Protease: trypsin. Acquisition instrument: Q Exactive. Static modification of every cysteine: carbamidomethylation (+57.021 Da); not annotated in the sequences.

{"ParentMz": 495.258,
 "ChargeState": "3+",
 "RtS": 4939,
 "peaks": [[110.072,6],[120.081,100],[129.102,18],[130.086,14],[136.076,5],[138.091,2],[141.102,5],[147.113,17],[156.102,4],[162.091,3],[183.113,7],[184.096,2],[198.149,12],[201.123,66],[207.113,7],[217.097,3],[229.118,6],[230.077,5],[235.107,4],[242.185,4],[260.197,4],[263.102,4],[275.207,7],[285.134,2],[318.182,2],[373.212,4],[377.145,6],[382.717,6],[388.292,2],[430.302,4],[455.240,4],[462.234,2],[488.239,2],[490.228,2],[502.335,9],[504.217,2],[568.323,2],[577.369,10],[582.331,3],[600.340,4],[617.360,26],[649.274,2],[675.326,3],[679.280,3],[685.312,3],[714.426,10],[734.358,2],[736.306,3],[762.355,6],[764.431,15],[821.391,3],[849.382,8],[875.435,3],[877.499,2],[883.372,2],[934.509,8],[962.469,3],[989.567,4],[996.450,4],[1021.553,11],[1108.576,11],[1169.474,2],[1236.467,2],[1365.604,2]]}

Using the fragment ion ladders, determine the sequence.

The precursor ion at m/z 495.258 carries charge 3+, so its neutral mass is 1482.752 Da.

Take water plus a proton (19.018) as the start and read the y series from the C-terminus:
y1 147.113: +128.095 = K
y2 260.197: +113.084 = L/I
y4 430.302: +170.105 = a gap that fits A + V, or G + L/I (order open)
y5 577.369: +147.067 = F
y6 714.426: +137.057 = H
y7 877.499: +163.073 = Y
y8 934.509: +57.010 = G
y9 1021.553: +87.044 = S
y10 1108.576: +87.023 = S
What is left from the last y ion to MH+: 375.18 = a stretch of undetermined residues

Putting the steps together: [375.18 Da]SSGYHF[170.105 Da]LK. This is not a full sequence. L is written for L/I.

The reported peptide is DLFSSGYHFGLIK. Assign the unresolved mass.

375.18: DLF, 375.179 by calculation
170.105: GL, 170.106 by calculation
The peptide's calculated mass is 1482.751 Da.

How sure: 99%
Peak assignments:
- 110.072: Imm-H
- 120.081: Imm-F
- 129.102: y1-18
- 130.086: y1-17
- 136.076: Imm-Y
- 147.113: y1
- 201.123: a2
- 207.113: int. FS-28
- 217.097: int. FS-18
- 229.118: b2
- 235.107: int. FS
- 242.185: y2-18
- 260.197: y2
- 285.134: int. HF
- 318.182: int. FGL
- 430.302: y4
- 455.240: int. HFGL
- 577.369: y5
- 714.426: y6
- 877.499: y7
- 934.509: y8
- 1021.553: y9
- 1108.576: y10